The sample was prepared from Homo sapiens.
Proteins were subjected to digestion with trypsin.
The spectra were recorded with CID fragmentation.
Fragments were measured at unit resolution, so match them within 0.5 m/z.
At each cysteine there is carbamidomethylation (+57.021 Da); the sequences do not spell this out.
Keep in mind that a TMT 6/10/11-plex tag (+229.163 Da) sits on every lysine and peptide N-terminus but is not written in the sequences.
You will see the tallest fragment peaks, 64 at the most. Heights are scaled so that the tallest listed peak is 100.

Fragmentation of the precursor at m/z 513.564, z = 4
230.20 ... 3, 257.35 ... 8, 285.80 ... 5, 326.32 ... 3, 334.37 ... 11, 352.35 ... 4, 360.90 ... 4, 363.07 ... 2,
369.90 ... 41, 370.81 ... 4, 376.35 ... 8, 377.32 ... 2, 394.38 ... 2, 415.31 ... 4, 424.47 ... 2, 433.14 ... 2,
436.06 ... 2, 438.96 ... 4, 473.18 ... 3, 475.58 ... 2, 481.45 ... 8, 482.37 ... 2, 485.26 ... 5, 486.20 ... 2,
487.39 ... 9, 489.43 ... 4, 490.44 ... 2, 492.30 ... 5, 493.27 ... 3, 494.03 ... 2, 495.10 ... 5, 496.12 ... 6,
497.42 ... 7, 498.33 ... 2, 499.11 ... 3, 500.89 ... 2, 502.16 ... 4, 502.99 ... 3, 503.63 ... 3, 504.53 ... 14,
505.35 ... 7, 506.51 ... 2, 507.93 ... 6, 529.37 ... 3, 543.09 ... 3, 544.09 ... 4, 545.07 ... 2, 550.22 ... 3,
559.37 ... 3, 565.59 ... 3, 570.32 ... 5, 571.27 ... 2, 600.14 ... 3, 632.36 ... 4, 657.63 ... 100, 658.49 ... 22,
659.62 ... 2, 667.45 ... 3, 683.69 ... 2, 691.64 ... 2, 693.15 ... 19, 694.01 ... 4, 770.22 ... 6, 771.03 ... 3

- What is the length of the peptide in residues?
  12 residues long.

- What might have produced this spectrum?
  KHFTILDAPGHK (99%)

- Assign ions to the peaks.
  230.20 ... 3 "unassigned", 257.35 ... 8 "unassigned", 285.80 ... 5 "unassigned", 326.32 ... 3 "unassigned", 334.37 ... 11 "y4(2+)", 352.35 ... 4 "unassigned", 360.90 ... 4 "unassigned", 363.07 ... 2 "unassigned",
369.90 ... 41 "y5(2+)", 370.81 ... 4 "unassigned", 376.35 ... 8 "y1", 377.32 ... 2 "y1 M+1", 394.38 ... 2 "unassigned", 415.31 ... 4 "unassigned", 424.47 ... 2 "unassigned", 433.14 ... 2 "unassigned",
436.06 ... 2 "unassigned", 438.96 ... 4 "unassigned", 473.18 ... 3 "unassigned", 475.58 ... 2 "unassigned", 481.45 ... 8 "unassigned", 482.37 ... 2 "unassigned", 485.26 ... 5 "unassigned", 486.20 ... 2 "unassigned",
487.39 ... 9 "unassigned", 489.43 ... 4 "unassigned", 490.44 ... 2 "unassigned", 492.30 ... 5 "unassigned", 493.27 ... 3 "unassigned", 494.03 ... 2 "unassigned", 495.10 ... 5 "unassigned", 496.12 ... 6 "unassigned",
497.42 ... 7 "unassigned", 498.33 ... 2 "unassigned", 499.11 ... 3 "unassigned", 500.89 ... 2 "unassigned", 502.16 ... 4 "unassigned", 502.99 ... 3 "unassigned", 503.63 ... 3 "unassigned", 504.53 ... 14 "unassigned",
505.35 ... 7 "unassigned", 506.51 ... 2 "unassigned", 507.93 ... 6 "unassigned", 529.37 ... 3 "unassigned", 543.09 ... 3 "unassigned", 544.09 ... 4 "unassigned", 545.07 ... 2 "unassigned", 550.22 ... 3 "unassigned",
559.37 ... 3 "unassigned", 565.59 ... 3 "unassigned", 570.32 ... 5 "y3", 571.27 ... 2 "y3 M+1", 600.14 ... 3 "unassigned", 632.36 ... 4 "unassigned", 657.63 ... 100 "b7(2+)", 658.49 ... 22 "unassigned",
659.62 ... 2 "unassigned", 667.45 ... 3 "y4", 683.69 ... 2 "unassigned", 691.64 ... 2 "unassigned", 693.15 ... 19 "b8(2+)", 694.01 ... 4 "unassigned", 770.22 ... 6 "unassigned", 771.03 ... 3 "unassigned"